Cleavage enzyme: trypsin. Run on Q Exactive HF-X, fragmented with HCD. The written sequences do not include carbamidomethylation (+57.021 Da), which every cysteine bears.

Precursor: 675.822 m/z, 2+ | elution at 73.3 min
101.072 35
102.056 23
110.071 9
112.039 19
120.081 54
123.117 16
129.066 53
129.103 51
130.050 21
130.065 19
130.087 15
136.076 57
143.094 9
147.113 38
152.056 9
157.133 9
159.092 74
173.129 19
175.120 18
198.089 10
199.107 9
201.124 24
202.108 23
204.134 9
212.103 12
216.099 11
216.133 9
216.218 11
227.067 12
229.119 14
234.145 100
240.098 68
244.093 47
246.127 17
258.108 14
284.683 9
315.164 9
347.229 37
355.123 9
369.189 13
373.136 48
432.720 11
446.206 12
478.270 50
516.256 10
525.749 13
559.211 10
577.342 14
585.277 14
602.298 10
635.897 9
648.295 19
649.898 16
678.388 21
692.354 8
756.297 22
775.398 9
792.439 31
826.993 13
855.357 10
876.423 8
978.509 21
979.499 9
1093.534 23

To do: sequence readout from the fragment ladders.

Precursor record: m/z 675.822 | charge 2+ | neutral mass 1349.629 Da.

With water plus a proton (19.018) as the starting point, the y ladder from the C-terminus reads:
y1 147.113: +128.095 = K
y2 234.145: +87.032 = S
y3 347.229: +113.084 = L/I
y4 478.270: +131.041 = M
y5 577.342: +99.072 = V
y6 678.388: +101.046 = T
y8 978.509: +300.121 = perhaps H + Y, or N + W (order unknown)
y9 1093.534: +115.025 = D
From the final y ion to the whole peptide (MH+): 257.10 = perhaps A + W, or C(+57.02) + P, or E + Q (order unknown)

The b-ion series, read from the N-terminus, with a start of 1.007 (one proton):
b1 130.050: +129.043 = a gap consistent with E
b2 258.108: +128.058 = Q
b3 373.136: +115.028 = D
b4 559.211: +186.075 = W

Given the precursor mass, the b ion at 559.211 and the y ion at 678.388 break bonds that are 114.04 apart: N

Reading, N- to C-terminus: <gap 129.043>QDWNTVMLSK (unresolved stretches are given as masses). L stands for leucine or isoleucine, which have the same mass.

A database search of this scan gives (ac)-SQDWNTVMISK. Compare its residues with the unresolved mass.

129.043 = (ac)-S (calculated 129.043)
Peptide mass: 1349.629 Da (calculated).

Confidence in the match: 99%
Ion assignments: y1 (147.113); y2 (234.145); y3 (347.229); y4 (478.270); y5 (577.342); y6 (678.388); y8 (978.509); y9 (1093.534); b1 (130.050); b2 (258.108); b3 (373.136); b4 (559.211); y1-H2O (129.103); y1-NH3 (130.087); y2-H2O (216.133); y7-NH3 (775.398); y10-H2O++ (602.298); b2-H2O (240.098); b3-H2O (355.123); b6-H2O (756.297); b7-H2O (855.357); a1 (102.056); internal TV-CO (173.129); internal NT-H2O (198.089); internal TV (201.124); internal NT (216.099); internal QD (244.093); internal NTV (315.164); internal NTVM (446.206); immonium Q (101.072); immonium W (159.092)